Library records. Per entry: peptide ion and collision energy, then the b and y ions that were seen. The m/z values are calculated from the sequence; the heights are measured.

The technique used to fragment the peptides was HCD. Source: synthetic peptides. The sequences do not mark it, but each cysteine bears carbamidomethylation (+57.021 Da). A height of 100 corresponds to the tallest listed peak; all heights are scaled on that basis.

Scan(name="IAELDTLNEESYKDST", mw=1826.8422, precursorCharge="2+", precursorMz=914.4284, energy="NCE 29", mz=[120.066, 185.128, 207.098, 314.171, 322.124, 427.255, 450.219, 542.282, 613.283, 643.330, 700.315, 701.304, 756.414, 829.357, 854.899, 870.457, 958.400, 999.499, 1072.443, 1185.527, 1286.575, 1401.602, 1514.686, 1621.759, 1643.728, 1714.765], I=[3, 93, 5, 100, 2, 12, 49, 11, 18, 14, 26, 4, 4, 14, 1, 2, 10, 2, 28, 14, 16, 28, 13, 1, 9, 5], annotation=["y1", "b2", "y2", "b3", "y3", "b4", "y4", "b5", "y5", "b6", "y6", "y12^2", "b7", "y7", "b15^2", "b8", "y8", "b9", "y9", "y10", "y11", "y12", "y13", "b14", "y14", "y15"])

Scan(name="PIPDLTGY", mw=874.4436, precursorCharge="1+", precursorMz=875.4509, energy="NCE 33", mz=[182.081, 211.144, 239.103, 340.150, 423.224, 453.234, 536.308, 568.261, 637.356, 665.314, 694.377, 778.398], I=[3, 17, 5, 11, 14, 8, 7, 2, 5, 100, 2, 5], annotation=["y1", "b2", "y2", "y3", "b4", "y4", "b5", "y5", "b6", "y6", "b7", "y7"])

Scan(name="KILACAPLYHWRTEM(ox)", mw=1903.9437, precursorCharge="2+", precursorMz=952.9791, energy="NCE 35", mz=[166.053, 242.186, 295.096, 355.270, 426.307, 519.727, 552.245, 586.338, 624.795, 657.375, 660.314, 738.324, 740.329, 754.428, 755.411, 775.848, 832.390, 867.512, 870.456, 875.383, 1030.575, 1038.446, 1151.530, 1248.583, 1319.620, 1479.651, 1550.688], I=[30, 35, 5, 58, 50, 8, 33, 35, 40, 68, 12, 50, 8, 5, 10, 12, 35, 10, 18, 63, 8, 25, 8, 100, 25, 15, 10], annotation=["y1", "b2", "y2", "b3", "b4", "y7^2", "y4", "b5", "y9^2", "b6", "y10^2", "y5", "y11^2", "b7", "b12^2", "y12^2", "y13^2", "b8", "b14^2", "y6", "b9", "y7", "y8", "y9", "y10", "y11", "y12"])

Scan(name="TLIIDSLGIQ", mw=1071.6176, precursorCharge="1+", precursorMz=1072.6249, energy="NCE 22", mz=[147.076, 215.139, 260.160, 317.182, 328.223, 430.266, 441.307, 517.298, 556.334, 632.325, 643.366, 745.409, 756.450, 813.472, 858.493, 926.556], I=[2, 1, 1, 2, 7, 8, 5, 12, 8, 12, 26, 14, 36, 93, 6, 100], annotation=["y1", "b2", "y2", "y3", "b3", "y4", "b4", "y5", "b5", "y6", "b6", "y7", "b7", "b8", "y8", "b9"])

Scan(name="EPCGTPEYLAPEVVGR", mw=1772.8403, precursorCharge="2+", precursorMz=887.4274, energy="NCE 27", mz=[175.119, 227.103, 232.140, 331.209, 387.133, 430.277, 545.202, 559.320, 615.330, 656.373, 665.854, 727.410, 774.380, 822.906, 840.494, 1003.557, 1047.445, 1118.482, 1132.600, 1229.652, 1330.700, 1387.722, 1547.752], I=[2, 6, 10, 8, 3, 4, 13, 1, 21, 50, 3, 33, 3, 6, 18, 16, 2, 3, 4, 100, 3, 7, 3], annotation=["y1", "b2", "y2", "y3", "b3", "y4", "b5", "y5", "y11^2", "y6", "y12^2", "y7", "y14^2", "y15^2", "y8", "y9", "b9", "b10", "y10", "y11", "y12", "y13", "y14"])

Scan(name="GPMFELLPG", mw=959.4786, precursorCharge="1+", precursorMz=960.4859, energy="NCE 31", mz=[155.081, 173.092, 286.122, 286.176, 433.190, 562.233, 675.317, 788.401], I=[20, 28, 41, 7, 22, 48, 100, 42], annotation=["b2", "y2", "b3", "y3", "b4", "b5", "b6", "b7"])

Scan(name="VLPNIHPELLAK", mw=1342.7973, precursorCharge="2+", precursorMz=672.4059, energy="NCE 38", mz=[147.113, 213.160, 218.150, 331.234, 404.240, 444.318, 517.803, 566.330, 573.361, 670.413, 674.398, 807.472, 920.556, 1034.599, 1131.652], I=[34, 10, 26, 14, 8, 13, 5, 17, 7, 100, 3, 27, 9, 8, 21], annotation=["y1", "b2", "y2", "y3", "y7^2", "y4", "y9^2", "y10^2", "y5", "y6", "b6", "y7", "y8", "y9", "y10"])

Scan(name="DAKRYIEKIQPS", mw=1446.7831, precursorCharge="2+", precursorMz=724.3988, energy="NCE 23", mz=[106.050, 203.103, 331.161, 444.245, 502.780, 559.322, 623.351, 631.367, 666.885, 671.878, 701.383, 747.415, 876.457, 1004.552, 1117.636, 1245.695], I=[1, 25, 9, 1, 1, 4, 100, 1, 13, 7, 1, 2, 3, 4, 10, 12], annotation=["y1", "y2", "y3", "y4", "b8^2", "b9^2", "b10^2", "y10^2", "y11^2", "b11^2", "y6", "b6", "b7", "b8", "b9", "b10"])

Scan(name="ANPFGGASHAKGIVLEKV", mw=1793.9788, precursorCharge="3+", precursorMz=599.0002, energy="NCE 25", mz=[186.087, 246.181, 654.885, 683.396, 756.930, 805.457], I=[37, 7, 7, 47, 20, 100], annotation=["b2", "y2", "y13^2", "y14^2", "y15^2", "y16^2"])